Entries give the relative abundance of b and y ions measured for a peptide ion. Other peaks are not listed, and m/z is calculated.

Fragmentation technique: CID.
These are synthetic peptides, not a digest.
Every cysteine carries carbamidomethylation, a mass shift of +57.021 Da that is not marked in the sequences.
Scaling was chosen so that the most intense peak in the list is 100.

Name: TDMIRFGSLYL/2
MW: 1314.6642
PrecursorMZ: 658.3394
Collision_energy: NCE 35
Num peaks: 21
217.08 2 b2
295.17 26 y2
348.12 6 b3
408.25 3 y3
461.21 4 b4
484.78 3 y8++
495.28 3 y4
511.26 9 b9++
550.30 10 y9++
552.30 3 y5
592.79 100 b10++
617.31 20 b5
699.37 14 y6
764.38 8 b6
821.40 12 b7
855.47 23 y7
908.43 11 b8
968.56 9 y8
1021.51 65 b9
1099.60 8 y9
1184.58 9 b10

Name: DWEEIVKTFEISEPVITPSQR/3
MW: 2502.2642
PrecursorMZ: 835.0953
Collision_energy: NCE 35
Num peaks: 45
302.11 1 b2
390.21 1 y3
431.16 1 b3
449.26 45 y8++
450.73 2 b7++
487.26 39 y4
513.78 2 y9++
557.30 16 y10++
560.20 3 b4
574.78 2 b9++
588.31 43 y5
613.84 2 y11++
639.31 6 b10++
673.28 7 b5
678.36 4 y12++
695.85 17 b11++
701.39 32 y6
739.36 11 b12++
751.90 2 y13++
772.35 14 b6
800.46 11 y7
802.42 6 y14++
803.89 32 b13++
852.41 4 b14++
866.47 4 y15++
897.52 100 y8
900.45 6 b7
901.95 7 b15++
916.00 5 y16++
958.49 30 b16++
972.54 2 y17++
1001.49 7 b8
1009.01 42 b17++
1026.56 5 y9
1037.06 2 y18++
1057.54 1 b18++
1101.05 1 b19++
1101.59 2 y19++
1113.59 5 y10
1148.56 5 b9
1165.08 3 b20++
1277.60 7 b10
1390.69 8 b11
1477.72 3 b12
1606.76 14 b13

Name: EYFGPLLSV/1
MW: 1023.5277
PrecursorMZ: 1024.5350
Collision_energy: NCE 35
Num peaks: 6
528.34 16 y5
585.36 14 y6
707.34 12 b6
732.43 29 y7
820.42 100 b7
907.46 61 b8

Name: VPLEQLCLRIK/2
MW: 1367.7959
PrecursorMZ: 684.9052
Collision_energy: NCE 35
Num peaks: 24
197.13 1 b2
260.20 5 y2
310.21 4 b3
401.75 2 y6++
416.30 13 y3
439.26 10 b4
465.78 4 y7++
529.38 10 y4
530.30 7 y8++
555.31 19 b9++
567.31 6 b5
586.84 9 y9++
611.85 16 b10++
635.37 100 y10++
689.41 7 y5
802.50 17 y6
840.43 3 b7
930.56 21 y7
953.51 5 b8
1059.60 16 y8
1109.61 12 b9
1172.68 10 y9
1222.70 8 b10
1269.73 1 y10

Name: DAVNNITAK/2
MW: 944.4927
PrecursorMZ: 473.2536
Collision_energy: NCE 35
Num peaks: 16
147.11 2 y1
187.07 25 b2
218.15 7 y2
286.14 22 b3
319.20 20 y3
380.22 44 y7++
400.18 5 b4
415.74 5 y8++
432.28 9 y4
514.23 5 b5
546.32 13 y5
627.31 10 b6
660.37 100 y6
728.36 6 b7
759.44 53 y7
799.39 4 b8

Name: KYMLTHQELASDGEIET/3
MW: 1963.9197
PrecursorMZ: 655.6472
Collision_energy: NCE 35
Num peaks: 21
249.11 3 y2
362.19 2 y3
423.21 9 b3
451.73 2 b7++
516.25 6 b8++
536.29 23 b4
548.26 1 y5
572.79 23 b9++
608.31 8 b10++
637.34 38 b5
709.34 6 b12++
715.33 1 y13++
737.85 1 b13++
750.32 2 y7
774.40 3 b6
802.37 53 b14++
821.35 2 y8
837.39 1 y15++
858.92 100 b15++
918.92 2 y16++
923.44 70 b16++

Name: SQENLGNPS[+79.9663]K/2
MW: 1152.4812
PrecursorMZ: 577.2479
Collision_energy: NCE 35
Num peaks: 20
216.10 57 b2
291.62 4 y5++
314.11 25 y2
345.14 22 b3
348.16 2 y6++
405.18 6 y7++
411.16 100 y3
459.18 20 b4
469.70 37 y8++
525.21 36 y4
533.73 32 y9++
572.27 2 b5
582.23 6 y5
629.29 15 b6
695.31 29 y6
743.33 62 b7
809.36 53 y7
840.38 43 b8
938.40 55 y8
1007.38 4 b9

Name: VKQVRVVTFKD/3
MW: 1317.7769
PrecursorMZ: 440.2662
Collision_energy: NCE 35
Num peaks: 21
134.04 2 y1
228.17 8 b2
262.14 4 y2
306.20 3 b5++
356.23 7 b3
405.27 5 b7++
409.21 3 y3
432.75 3 y7++
455.30 3 b4
482.28 13 y8++
510.26 6 y4
529.33 28 b9++
546.31 100 y9++
593.38 11 b10++
609.32 3 y5
610.36 23 y10++
611.40 20 b5
708.39 2 y6
710.47 2 b6
809.54 2 b7
1057.65 1 b9

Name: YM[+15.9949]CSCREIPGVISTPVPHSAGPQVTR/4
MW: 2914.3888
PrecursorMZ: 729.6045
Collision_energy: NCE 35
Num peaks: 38
478.59 2 y14+++
502.18 8 b7++
503.29 5 y4
516.28 2 y15+++
525.28 11 y10++
558.72 34 b8++
600.35 62 y5
607.24 5 b9++
623.34 20 y12++
635.75 4 b10++
638.36 2 y19+++
657.37 3 y6
673.86 11 y13++
681.37 1 y20+++
685.29 28 b11++
700.99 2 b18+++
717.38 30 y14++
718.20 13 b5
741.83 6 b12++
773.92 28 y15++
785.35 2 b13++
786.75 1 y22+++
805.04 1 b22+++
815.44 5 y8
823.45 5 y16++
835.87 4 b14++
851.97 10 y17++
869.10 23 y24+++
880.75 2 b24+++
884.40 2 b15++
900.49 100 y18++
933.93 1 b16++
957.03 1 y19++
1003.34 4 b7
1021.56 1 y20++
1049.55 3 y10
1050.99 2 b18++
1116.43 24 b8

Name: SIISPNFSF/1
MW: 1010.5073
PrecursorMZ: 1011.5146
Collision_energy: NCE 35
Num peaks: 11
314.21 1 b3
400.19 2 y3
401.24 4 b4
498.29 3 b5
514.23 2 y4
611.28 100 y5
612.34 6 b6
698.31 83 y6
759.40 35 b7
811.40 33 y7
846.44 36 b8

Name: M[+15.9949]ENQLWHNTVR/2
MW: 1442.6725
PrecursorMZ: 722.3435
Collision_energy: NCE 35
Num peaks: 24
274.19 3 y2
277.09 5 b2
375.24 10 y3
391.13 6 b3
463.25 2 y7++
489.28 48 y4
519.19 22 b4
527.28 3 y8++
584.30 55 y9++
585.75 2 b9++
626.34 98 y5
632.27 20 b5
635.29 1 b10++
648.83 4 y10++
812.42 100 y6
818.35 10 b6
925.50 39 y7
955.41 18 b7
1053.56 12 y8
1069.45 6 b8
1167.60 9 y9
1170.50 3 b9
1269.57 9 b10
1296.64 1 y10

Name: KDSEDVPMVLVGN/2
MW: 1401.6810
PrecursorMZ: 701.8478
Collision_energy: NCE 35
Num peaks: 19
289.15 6 y3
402.23 13 y4
460.20 1 b4
501.30 7 y5
557.78 29 b10++
575.23 3 b5
607.31 45 b11++
632.34 2 y6
635.82 16 b12++
674.30 100 b6
729.40 79 y7
771.35 1 b7
828.46 2 y8
902.39 6 b8
943.49 2 y9
1001.46 30 b9
1114.54 26 b10
1213.61 15 b11
1270.63 4 b12

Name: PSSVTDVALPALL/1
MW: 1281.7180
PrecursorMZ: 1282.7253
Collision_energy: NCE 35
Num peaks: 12
413.28 2 y4
472.24 4 b5
526.36 2 y5
587.27 14 b6
597.40 1 y6
686.34 16 b7
696.47 2 y7
757.37 23 b8
870.46 100 b9
967.51 7 b10
1038.55 22 b11
1151.63 71 b12

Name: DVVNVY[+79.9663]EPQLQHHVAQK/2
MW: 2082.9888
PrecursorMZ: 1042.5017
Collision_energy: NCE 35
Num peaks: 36
346.21 8 y3
428.21 12 b4
445.28 8 y4
527.28 17 b5
544.80 2 y9++
582.34 18 y5
593.33 11 y10++
657.85 3 y11++
719.39 21 y6
770.31 10 b6
779.36 16 y12++
820.37 6 b13++
828.90 31 y13++
847.45 16 y7
869.90 6 b14++
885.92 67 y14++
899.35 20 b7
905.42 10 b15++
935.45 35 y15++
960.54 34 y8
969.45 38 b16++
984.99 96 y16++
996.41 11 b8
1088.60 5 y9
1124.47 6 b9
1185.65 100 y10
1237.55 9 b10
1314.69 26 y11
1365.61 5 b11
1502.67 8 b12
1557.72 43 y12
1639.73 6 b13
1656.79 6 y13
1738.79 20 b14
1770.83 2 y14
1809.83 6 b15